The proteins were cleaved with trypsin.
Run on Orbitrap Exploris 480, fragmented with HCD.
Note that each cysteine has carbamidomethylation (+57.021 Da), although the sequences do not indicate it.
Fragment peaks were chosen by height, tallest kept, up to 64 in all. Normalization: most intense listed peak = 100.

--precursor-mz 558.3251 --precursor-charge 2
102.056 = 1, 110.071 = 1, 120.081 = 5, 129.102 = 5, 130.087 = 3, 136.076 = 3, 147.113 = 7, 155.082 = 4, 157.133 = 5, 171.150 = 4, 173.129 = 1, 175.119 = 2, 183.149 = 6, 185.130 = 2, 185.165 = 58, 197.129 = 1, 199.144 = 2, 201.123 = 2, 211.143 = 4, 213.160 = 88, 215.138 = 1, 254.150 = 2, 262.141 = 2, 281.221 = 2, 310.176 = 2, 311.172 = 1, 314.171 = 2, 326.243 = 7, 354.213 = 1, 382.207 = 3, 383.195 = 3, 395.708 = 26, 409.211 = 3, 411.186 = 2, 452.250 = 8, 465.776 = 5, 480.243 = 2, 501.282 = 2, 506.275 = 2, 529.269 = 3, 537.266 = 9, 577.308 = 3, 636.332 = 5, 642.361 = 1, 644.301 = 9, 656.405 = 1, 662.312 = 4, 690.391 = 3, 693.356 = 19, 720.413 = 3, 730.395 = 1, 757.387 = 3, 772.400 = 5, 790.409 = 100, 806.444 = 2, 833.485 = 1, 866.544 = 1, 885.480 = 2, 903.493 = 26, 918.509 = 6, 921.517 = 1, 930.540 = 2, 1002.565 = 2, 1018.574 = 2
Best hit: LVLPGVGAFDK
Confidence: 0.99
Backbone bonds with an ion: 10 of 10
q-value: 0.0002
Protein match: Imidazole glycerol phosphate synthase subunit HisH (hisH2, Q7WYR1)
Protein positions: 41-51
Species: Rhizobium johnstonii
Order not shown by the fragments: none
Annotation:
  147.11 y1
  262.14 y2
  409.21 y3
  480.24 y4
  537.27 y5
  636.33 y6
  693.36 y7
  790.41 y8
  395.71 y8++
  903.49 y9
  452.25 y9++
  1002.57 y10
  213.16 b2
  326.24 b3
  129.10 y1-H2O
  130.09 y1-NH3
  772.40 y8-H2O
  885.48 y9-H2O
  185.17 a2
  155.08 PG internal
  183.15 LP-CO internal
  211.14 LP internal
  254.15 PGV internal
  311.17 PGVG internal
  382.21 PGVGA internal
  120.08 F immonium